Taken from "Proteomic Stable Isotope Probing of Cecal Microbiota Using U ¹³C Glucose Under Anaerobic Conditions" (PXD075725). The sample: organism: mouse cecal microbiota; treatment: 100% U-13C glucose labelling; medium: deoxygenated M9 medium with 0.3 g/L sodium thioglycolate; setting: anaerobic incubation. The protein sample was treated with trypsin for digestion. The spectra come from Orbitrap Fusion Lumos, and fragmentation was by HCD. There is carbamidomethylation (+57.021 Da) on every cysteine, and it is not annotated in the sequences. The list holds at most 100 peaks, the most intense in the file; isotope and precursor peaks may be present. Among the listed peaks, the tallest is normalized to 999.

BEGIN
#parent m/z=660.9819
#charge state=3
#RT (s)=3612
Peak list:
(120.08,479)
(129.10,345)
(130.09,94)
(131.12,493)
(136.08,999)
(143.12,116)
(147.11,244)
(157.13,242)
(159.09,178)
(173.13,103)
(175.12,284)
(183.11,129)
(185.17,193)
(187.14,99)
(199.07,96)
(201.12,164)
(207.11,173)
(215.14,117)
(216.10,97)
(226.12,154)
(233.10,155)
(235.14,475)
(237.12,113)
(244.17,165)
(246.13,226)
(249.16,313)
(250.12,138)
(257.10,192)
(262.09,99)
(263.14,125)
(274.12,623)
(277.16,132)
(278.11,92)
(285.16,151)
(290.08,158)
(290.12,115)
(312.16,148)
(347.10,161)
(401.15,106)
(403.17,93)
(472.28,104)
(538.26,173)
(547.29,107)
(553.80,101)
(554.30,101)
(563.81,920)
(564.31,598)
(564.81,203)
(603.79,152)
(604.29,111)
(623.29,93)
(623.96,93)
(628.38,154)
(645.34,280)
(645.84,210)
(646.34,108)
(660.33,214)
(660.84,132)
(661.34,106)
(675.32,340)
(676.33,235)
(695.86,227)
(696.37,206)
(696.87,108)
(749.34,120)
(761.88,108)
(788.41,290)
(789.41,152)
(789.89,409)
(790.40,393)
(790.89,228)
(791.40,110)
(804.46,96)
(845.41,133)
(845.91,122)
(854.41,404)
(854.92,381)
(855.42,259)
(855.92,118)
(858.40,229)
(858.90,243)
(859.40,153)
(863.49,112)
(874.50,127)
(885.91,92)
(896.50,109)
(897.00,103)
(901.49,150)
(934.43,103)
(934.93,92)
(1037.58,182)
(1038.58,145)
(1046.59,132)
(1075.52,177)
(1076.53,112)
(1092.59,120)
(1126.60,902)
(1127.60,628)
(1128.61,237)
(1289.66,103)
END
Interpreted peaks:
ion	m/z
immonium F	120.08
immonium Y	136.08
y1+	175.12
internal PQ	226.12
internal MT	233.10
a2+	246.13
internal CE-CO	262.09
b2+	274.12
internal CE	290.08
internal GMT	290.12
internal CEG	347.10
b3+	403.17
y4+	538.26
y9++	563.81
y9++ iso1	564.31
y9++ iso2	564.81
y15+++	623.29
y10++	645.34
y10++ iso1	645.84
y10++ iso2	646.34
y5+	675.32
y5+ iso1	676.33
y11++	695.86
y11++ iso1	696.37
y11++ iso2	696.87
y6+	788.41
y6+ iso1	789.41
y13++	789.89
y13++ iso1	790.40
y13++ iso2	790.89
y13++ iso3	791.40
y14-H2O++	845.41
y14-H2O++ iso1	845.91
y14++	854.41
y14++ iso1	854.92
y14++ iso2	855.42
y14++ iso3	855.92
y7+	901.49
y15++	934.43
y15++ iso1	934.93
y9+	1126.60
y9+ iso1	1127.60
y9+ iso2	1128.61
y10+	1289.66
Candidate sequences:
#1 LCEGMTYPQILHFTDR - 99%
Modifications: only the fixed ones
Error: +0.3 ppm
Explained intensity: 59%
Bond coverage: 11 of 15
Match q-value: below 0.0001
Stretches of unproven order: G4-M5, P8-Q9, F13-D15